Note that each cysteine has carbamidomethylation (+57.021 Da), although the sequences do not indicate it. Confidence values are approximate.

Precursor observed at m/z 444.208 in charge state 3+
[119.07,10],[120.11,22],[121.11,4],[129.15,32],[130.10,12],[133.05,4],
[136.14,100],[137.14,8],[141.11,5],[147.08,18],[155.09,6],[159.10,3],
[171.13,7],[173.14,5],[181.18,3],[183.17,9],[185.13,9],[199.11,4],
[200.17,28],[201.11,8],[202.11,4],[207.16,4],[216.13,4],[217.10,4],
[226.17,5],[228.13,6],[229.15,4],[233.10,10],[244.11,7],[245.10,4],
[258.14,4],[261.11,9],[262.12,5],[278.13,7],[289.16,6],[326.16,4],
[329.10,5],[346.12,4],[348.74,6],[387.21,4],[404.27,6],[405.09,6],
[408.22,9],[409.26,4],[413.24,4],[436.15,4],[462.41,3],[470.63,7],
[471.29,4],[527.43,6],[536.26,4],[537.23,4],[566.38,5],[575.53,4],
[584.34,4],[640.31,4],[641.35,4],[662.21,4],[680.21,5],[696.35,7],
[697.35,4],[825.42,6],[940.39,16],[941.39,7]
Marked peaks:
120.11 → imm. F
129.15 → y1-H2O
136.14 → imm. Y
147.08 → y1
233.10 → y5+++
244.11 → y2-NH3
261.11 → y2
278.13 → b2
348.74 → y5++
408.22 → y3
413.24 → y6++
536.26 → y4
696.35 → y5
825.42 → y6
940.39 → y7
941.39 → y7 isotope
Best candidate: YNIDECKFNK (very high, 99%)
Mods: only the fixed ones
Chemical formula: C58H87N15O19S
Monoisotopic mass: 1329.6023 Da
Matched intensity: 49%
Cleavages seen: 8 of 9
Neutral mass: 1329.602 Da

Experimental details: Organism: Plasmodium berghei anka. Sample conditions: strain: ANKA. The fragment scans are low resolution (about ±0.5 m/z).